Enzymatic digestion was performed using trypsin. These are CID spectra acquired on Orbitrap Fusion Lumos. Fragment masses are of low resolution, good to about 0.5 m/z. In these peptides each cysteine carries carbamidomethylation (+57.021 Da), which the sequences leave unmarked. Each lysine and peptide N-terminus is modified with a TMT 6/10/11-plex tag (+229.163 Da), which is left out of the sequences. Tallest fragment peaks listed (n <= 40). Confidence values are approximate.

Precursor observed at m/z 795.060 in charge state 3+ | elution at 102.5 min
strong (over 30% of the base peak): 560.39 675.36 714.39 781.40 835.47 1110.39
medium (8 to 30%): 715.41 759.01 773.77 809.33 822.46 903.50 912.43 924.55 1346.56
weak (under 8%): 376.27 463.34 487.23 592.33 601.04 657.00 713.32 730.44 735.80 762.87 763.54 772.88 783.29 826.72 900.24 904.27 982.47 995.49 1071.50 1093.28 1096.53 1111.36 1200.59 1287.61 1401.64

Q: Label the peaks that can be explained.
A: 376.27 y1+ +K; 463.34 y2+ +S; 560.39 y3+ +P; 675.36 y4+ +D; 822.46 y5+ +F; 982.47 y6+ +C; 1096.53 y7+ +N; 657.00 y9++ +ES; 730.44 y10++ +M(+15.99); 835.47 y12++ +PI; 714.39 b5+; 924.55 b7+ +PI; 1071.50 b8+ +M(+15.99); 1200.59 b9+ +E; 601.04 b9++; 1287.61 b10+ +S; 1401.64 b11+ +N; 781.40 b12++ +C; 912.43 b14++ +FD; 903.50 b14-H2O++; 995.49 b16-H2O++; 715.41 b5+ isotope

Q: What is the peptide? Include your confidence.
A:
- EANGLPIM(+15.99)ESNCFDPSK (99%)

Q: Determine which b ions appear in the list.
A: b5, b7, b8, b9, b10, b11, b12 and b14.

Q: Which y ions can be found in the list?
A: y1, y2, y3, y4, y5, y6, y7, y9, y10 and y12.

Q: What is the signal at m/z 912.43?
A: At m/z 912.43 the ion is b14++, which denotes the first 14 residues (EANGLPIMESNCFD), charge 2+.